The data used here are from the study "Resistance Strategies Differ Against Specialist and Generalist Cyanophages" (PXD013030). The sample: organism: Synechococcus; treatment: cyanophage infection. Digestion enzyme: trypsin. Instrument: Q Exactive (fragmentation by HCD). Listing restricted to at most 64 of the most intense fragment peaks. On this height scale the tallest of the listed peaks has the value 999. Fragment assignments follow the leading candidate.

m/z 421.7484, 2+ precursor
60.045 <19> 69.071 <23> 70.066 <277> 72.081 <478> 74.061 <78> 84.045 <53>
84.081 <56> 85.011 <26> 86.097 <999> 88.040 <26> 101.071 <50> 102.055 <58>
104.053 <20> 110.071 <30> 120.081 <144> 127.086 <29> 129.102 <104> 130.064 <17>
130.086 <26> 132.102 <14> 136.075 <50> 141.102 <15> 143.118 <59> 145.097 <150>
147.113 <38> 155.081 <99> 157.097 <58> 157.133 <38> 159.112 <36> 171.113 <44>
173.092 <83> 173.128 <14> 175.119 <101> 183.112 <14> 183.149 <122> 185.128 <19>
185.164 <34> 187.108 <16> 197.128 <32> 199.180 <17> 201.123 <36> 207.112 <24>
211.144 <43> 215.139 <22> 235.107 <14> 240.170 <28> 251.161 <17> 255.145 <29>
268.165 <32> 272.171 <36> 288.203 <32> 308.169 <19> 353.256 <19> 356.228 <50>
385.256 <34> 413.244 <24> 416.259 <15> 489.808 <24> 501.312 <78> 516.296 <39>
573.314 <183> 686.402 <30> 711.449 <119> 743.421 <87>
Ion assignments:
175.119	y1 +R
272.171	y2 +P
385.256	y3 +L
516.296	y4 +M
573.314	y5 +G
686.402	y6 +L
743.421	y7 +G
157.097	b2 +VG
255.145	y2-NH3
129.102	a2
143.118	int(GL-CO)
171.113	int(GL)
183.149	int(LP-CO)
211.144	int(LP)
70.066	imm P
72.081	imm V
86.097	imm L/I
104.053	imm M
Rank 1: VGLGMLPR (very high)
PTMs: none; Formula: C37H67N11O9S; Monoisotopic mass: 841.4844 Da; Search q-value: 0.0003